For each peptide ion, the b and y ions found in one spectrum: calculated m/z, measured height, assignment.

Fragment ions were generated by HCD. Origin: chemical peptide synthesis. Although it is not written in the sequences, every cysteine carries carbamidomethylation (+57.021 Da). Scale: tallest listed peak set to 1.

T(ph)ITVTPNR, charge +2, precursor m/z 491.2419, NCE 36
175.1190: 0.120 [y1]; 289.1619: 0.030 [y2]; 295.1053: 0.020 [b2]; 386.2146: 0.520 [y3];
487.2623: 1.000 [y4]; 586.3307: 0.180 [y5]; 687.3784: 0.240 [y6]; 800.4625: 0.020 [y7]

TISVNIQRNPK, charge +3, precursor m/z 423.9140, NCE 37
147.1128: 0.120 [y1]; 215.1390: 0.170 [b2]; 244.1656: 0.390 [y2]; 321.6877: 0.020 [y5++];
358.2085: 0.110 [y3]; 378.2298: 0.100 [y6++]; 435.2512: 0.270 [y7++]; 484.7854: 0.110 [y8++];
514.3096: 0.200 [y4]; 528.3015: 0.300 [y9++]; 584.8435: 0.010 [y10++]; 628.3665: 0.020 [b6];
642.3682: 0.560 [y5]; 755.4523: 0.400 [y6]; 869.4952: 1.000 [y7]; 968.5636: 0.020 [y8];
1055.5956: 0.040 [y9]

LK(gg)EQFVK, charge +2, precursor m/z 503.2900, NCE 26
147.1128: 0.420 [y1]; 246.1812: 0.150 [y2]; 261.1577: 0.010 [y4++]; 356.2292: 0.180 [b2];
380.7030: 0.020 [b5++]; 393.2496: 0.130 [y3]; 446.7480: 0.360 [y6++]; 485.2718: 0.090 [b3];
521.3082: 0.130 [y4]; 613.3304: 0.090 [b4]; 650.3508: 1.000 [y5]; 760.3988: 0.220 [b5];
859.4672: 0.250 [b6]; 892.4887: 0.350 [y6]

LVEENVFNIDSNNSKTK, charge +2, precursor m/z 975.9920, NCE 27
147.1128: 0.050 [y1]; 213.1598: 0.220 [b2]; 248.1605: 0.110 [y2]; 342.2024: 0.130 [b3];
376.2554: 0.050 [y3]; 463.2875: 0.100 [y4]; 471.2449: 0.090 [b4]; 577.3304: 0.050 [y5];
585.2878: 0.210 [b5]; 684.3563: 0.250 [b6]; 740.8732: 0.130 [y13++]; 778.4053: 0.370 [y7];
805.3945: 0.150 [y14++]; 831.4247: 0.070 [b7]; 852.4154: 0.080 [b15++]; 869.9158: 0.320 [y15++];
893.4323: 0.430 [y8]; 919.4500: 0.100 [y16++]; 945.4677: 0.050 [b8]; 1006.5164: 0.210 [y9];
1058.5516: 0.080 [b9]; 1120.5593: 0.470 [y10]; 1173.5786: 0.040 [b10]; 1267.6277: 1.000 [y11];
1366.6962: 0.210 [y12]; 1480.7390: 0.190 [y13]; 1609.7816: 0.080 [y14]; 1738.8242: 0.060 [y15]

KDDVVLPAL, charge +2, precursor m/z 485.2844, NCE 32
132.1019: 0.290 [y1]; 203.1390: 0.100 [y2]; 244.1292: 0.080 [b2]; 300.1918: 0.640 [y3];
335.6921: 0.020 [b6++]; 359.1561: 0.080 [b3]; 413.2758: 0.060 [y4]; 458.2245: 0.120 [b4];
557.2930: 0.360 [b5]; 670.3770: 1.000 [b6]; 767.4298: 0.010 [b7]; 838.4669: 0.170 [b8]

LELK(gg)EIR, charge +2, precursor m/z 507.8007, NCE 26
175.1190: 0.160 [y1]; 243.1339: 0.660 [b2]; 288.2030: 0.210 [y2]; 356.2180: 0.060 [b3];
386.7374: 0.570 [y5++]; 417.2456: 0.200 [y3]; 598.3559: 0.090 [b4]; 659.3835: 0.450 [y4];
727.3985: 0.070 [b5]; 772.4676: 1.000 [y5]; 840.4825: 0.050 [b6]; 901.5101: 0.310 [y6]

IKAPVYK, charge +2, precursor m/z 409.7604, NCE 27
147.1128: 0.080 [y1]; 242.1863: 0.110 [b2]; 310.1761: 0.200 [y2]; 313.2234: 0.060 [b3];
353.2183: 0.250 [y6++]; 409.2445: 0.030 [y3]; 506.2973: 0.310 [y4]; 509.3446: 0.020 [b5];
577.3344: 1.000 [y5]; 672.4079: 0.010 [b6]; 705.4294: 0.410 [y6]

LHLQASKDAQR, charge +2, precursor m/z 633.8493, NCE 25
175.1190: 0.042 [y1]; 251.1503: 0.958 [b2]; 364.2343: 0.505 [b3]; 374.2146: 0.358 [y3];
489.2416: 0.084 [y4]; 492.2929: 0.179 [b4]; 508.7778: 0.484 [y9++]; 563.3300: 0.179 [b5];
577.3073: 0.716 [y10++]; 617.3365: 0.137 [y5]; 704.3686: 0.284 [y6]; 775.4057: 0.337 [y7];
778.4570: 0.105 [b7]; 893.4839: 0.263 [b8]; 903.4643: 0.653 [y8]; 1016.5483: 1.000 [y9];
1092.5796: 0.084 [b10]